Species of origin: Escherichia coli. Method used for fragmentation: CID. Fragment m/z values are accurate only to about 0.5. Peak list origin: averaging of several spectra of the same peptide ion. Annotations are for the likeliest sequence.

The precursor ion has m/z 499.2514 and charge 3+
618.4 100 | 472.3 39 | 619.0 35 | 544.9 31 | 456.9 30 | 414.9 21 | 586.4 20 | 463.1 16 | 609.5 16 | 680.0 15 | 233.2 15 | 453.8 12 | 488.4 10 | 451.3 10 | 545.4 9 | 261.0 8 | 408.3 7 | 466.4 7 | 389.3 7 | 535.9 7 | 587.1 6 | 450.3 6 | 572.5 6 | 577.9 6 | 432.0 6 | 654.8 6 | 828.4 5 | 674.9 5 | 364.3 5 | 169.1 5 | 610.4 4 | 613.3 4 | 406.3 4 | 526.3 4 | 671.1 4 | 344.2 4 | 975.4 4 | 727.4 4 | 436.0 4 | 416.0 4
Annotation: 389.3 = y3, 526.3 = y4, 613.3 = y5, 727.4 = y6, 364.3 = y6 2+, 828.4 = y7, 414.9 = y7 2+, 975.4 = y8, 488.4 = y8 2+, 544.9 = y9 2+, 618.4 = y10 2+, 674.9 = y11 2+, 261.0 = b2, 408.3 = b3, 535.9 = y9-H2O 2+, 609.5 = y10-H2O 2+, 233.2 = a2
Leading candidate: M[Oxidation]IM[Oxidation]LFTNSHTIR (99%)
Mods: oxidation on M1 and oxidation on M3
Chemical formula: C64H106N18O19S2
Monoisotopic mass: 1494.7323 Da
Explained intensity: 50%
Cleavages seen: 9 of 11
Protein's organism: Escherichia coli